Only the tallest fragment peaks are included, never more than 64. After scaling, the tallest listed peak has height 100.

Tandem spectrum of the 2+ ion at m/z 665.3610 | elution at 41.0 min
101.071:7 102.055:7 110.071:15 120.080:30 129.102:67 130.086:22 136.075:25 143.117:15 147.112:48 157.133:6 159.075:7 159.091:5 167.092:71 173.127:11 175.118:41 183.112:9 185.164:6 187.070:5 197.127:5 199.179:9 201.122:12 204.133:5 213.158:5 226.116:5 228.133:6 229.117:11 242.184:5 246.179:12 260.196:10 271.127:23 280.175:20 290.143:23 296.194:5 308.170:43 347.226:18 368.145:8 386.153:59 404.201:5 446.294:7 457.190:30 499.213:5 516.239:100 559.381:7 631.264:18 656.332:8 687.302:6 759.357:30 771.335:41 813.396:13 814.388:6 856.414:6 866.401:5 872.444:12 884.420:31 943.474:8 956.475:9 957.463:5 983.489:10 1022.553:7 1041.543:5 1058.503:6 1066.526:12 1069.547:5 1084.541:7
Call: H[Carbamidomethyl]LNSFDIVTVK
Confidence in the match: toss-up, 50%
Other contenders: [Carbamidomethyl]-HLNSFDIVTVK [long shot, 15%]; something unlisted [long shot, 35%]
The peaks do not settle the modification site.
Observed mass: 1328.707 Da
Ion assignments, assuming the first:
147.112	y1
246.179	y2
347.226	y3
446.294	y4
559.381	y5
1022.553	y9
308.170	b2
771.335	b6
884.420	b7
983.489	b8
1084.541	b9
129.102	y1-H2O
130.086	y1-NH3
404.201	b3-H2O
1066.526	b9-H2O
167.092	a1
280.175	a2
110.071	imm(H)
120.080	imm(F)

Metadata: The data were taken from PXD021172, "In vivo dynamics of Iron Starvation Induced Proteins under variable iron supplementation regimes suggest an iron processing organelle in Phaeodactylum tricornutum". Material from Phaeodactylum tricornutum was analysed. The proteins had been digested by trypsin. Instrument | Q Exactive Plus.